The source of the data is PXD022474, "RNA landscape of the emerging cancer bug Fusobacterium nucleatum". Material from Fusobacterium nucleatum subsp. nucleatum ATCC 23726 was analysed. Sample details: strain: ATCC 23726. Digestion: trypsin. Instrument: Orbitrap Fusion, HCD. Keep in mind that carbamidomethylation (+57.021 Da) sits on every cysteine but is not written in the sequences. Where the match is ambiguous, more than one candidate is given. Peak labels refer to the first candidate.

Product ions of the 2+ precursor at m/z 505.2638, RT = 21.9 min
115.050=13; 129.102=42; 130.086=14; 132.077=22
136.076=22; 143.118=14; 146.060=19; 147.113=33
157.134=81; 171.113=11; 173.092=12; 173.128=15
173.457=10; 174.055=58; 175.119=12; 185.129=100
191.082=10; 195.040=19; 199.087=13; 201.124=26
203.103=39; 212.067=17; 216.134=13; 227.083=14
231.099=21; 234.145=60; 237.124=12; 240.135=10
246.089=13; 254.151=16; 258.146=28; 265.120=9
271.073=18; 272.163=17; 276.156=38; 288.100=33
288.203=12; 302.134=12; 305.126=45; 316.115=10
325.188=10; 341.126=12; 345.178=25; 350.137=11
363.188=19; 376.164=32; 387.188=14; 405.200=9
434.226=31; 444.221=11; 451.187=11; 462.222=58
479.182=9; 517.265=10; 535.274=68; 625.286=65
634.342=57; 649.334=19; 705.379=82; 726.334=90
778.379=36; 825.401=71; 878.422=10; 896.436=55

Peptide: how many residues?
A total of 9 residues.

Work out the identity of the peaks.
129.102 = y1-H2O, 130.086 = y1-NH3, 136.076 = Imm-Y, 147.113 = y1, 157.134 = a2, 185.129 = b2, 254.151 = int(AVT-H2O), 258.146 = y2-H2O, 272.163 = int(AVT), 276.156 = y2, 316.115 = int(GEE), 350.137 = int(YGE), 387.188 = y3-H2O, 405.200 = y3, 451.187 = int(TYGE), 462.222 = y4, 479.182 = int(YGEE), 625.286 = y5, 726.334 = y6, 825.401 = y7, 878.422 = y8-H2O, 896.436 = y8

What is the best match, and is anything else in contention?
IAVTYGEEK, 99%

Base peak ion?
Ion: b2. m/z: 185.129. Corresponds to the first 2 residues (IA), charge 1+.

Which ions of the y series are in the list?
y1, y2, y3, y4, y5, y6, y7 and y8.